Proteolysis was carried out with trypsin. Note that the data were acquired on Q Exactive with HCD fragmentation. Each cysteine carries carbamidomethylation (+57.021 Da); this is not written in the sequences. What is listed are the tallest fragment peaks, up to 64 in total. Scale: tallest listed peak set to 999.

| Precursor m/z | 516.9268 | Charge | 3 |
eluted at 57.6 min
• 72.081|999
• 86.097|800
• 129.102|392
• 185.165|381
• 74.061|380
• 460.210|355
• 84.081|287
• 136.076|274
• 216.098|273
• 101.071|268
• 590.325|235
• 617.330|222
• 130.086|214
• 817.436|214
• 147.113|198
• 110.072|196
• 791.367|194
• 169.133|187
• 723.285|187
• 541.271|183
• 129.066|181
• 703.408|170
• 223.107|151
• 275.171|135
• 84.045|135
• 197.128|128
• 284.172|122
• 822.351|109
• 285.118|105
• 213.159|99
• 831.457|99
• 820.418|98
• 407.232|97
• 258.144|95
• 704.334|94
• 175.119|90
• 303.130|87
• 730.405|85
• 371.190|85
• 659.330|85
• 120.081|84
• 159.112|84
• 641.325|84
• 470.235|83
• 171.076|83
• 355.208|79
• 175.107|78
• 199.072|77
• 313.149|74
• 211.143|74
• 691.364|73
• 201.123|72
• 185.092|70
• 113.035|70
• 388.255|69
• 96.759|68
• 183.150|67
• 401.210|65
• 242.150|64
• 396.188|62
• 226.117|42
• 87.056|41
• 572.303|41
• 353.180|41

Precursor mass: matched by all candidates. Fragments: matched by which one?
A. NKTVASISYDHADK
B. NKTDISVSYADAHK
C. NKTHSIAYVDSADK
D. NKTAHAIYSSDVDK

Option B. The b and y ions that match come to 3 for A, 11 for B, 2 for C and 2 for D.

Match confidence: 0.99
Explained peaks:
- 72.081: immonium V
- 74.061: y1 2+
- 84.081: immonium K-NH3
- 86.097: immonium L/I
- 87.056: a1
- 110.072: immonium H
- 129.102: y1-H2O
- 130.086: y1-NH3
- 136.076: immonium Y
- 147.113: y1
- 201.123: IS internal
- 226.117: b2-NH3
- 284.172: y2
- 355.208: y3
- 371.190: b7-NH3 2+
- 396.188: y7 2+
- 470.235: y4
- 541.271: y5
- 572.303: b5
- 641.325: b6-H2O
- 659.330: b6
- 704.334: y6
- 791.367: y7